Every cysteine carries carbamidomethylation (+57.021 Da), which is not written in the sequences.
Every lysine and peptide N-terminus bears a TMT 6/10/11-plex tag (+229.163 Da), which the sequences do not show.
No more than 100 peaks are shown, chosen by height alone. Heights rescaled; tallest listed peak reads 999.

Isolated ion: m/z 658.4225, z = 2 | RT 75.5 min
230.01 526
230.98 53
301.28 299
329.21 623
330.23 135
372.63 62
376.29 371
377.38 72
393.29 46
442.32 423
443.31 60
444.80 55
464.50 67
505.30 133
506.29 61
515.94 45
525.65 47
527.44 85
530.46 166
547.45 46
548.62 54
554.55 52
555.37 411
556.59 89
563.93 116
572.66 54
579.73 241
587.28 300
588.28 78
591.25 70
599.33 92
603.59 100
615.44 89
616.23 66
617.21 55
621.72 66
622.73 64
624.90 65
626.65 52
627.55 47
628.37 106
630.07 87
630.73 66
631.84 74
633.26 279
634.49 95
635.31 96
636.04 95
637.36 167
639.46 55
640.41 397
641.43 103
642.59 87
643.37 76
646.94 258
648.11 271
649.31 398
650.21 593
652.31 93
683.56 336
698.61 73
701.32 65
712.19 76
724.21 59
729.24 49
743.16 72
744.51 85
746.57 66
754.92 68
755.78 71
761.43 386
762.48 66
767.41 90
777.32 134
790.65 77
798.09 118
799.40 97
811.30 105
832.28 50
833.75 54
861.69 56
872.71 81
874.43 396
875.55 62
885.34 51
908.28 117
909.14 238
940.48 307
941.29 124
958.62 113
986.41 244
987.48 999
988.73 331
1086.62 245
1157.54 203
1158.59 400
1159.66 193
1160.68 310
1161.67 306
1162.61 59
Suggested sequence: VLLQQEK
Assignment confidence: 0.99
PTMs: only the fixed ones
Error: +2.1 ppm
Share of listed intensity explained: 41%
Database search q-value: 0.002
Protein's organism: Mus musculus
Observed mass: 1314.830 Da
Peak assignments: 301.28 (a1), 329.21 (b1), 376.29 (y1), 377.38 (y1 M+1), 442.32 (b2), 443.31 (b2 M+1), 505.30 (y2), 506.29 (y2 M+1), 527.44 (a3), 555.37 (b3), 633.26 (y3), 649.31 (prec-H2O^2), 650.21 (prec-NH3^2), 683.56 (b4), 761.43 (y4), 762.48 (y4 M+1), 811.30 (b5), 874.43 (y5), 875.55 (y5 M+1), 940.48 (b6), 941.29 (b6 M+1), 987.48 (y6)

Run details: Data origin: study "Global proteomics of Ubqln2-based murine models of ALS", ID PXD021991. The study covers Homo sapiens and Mus musculus. Recorded for this sample: material: hippocampus; tmt channels: Ubqln2 knockout and wild type littermates mixed; method: TMT10-plex SPS-MS3, Orbitrap Fusion; fraction: 3. Proteolysis was carried out with trypsin. Dissociation method: CID. The fragment scans are low resolution (about ±0.5 m/z).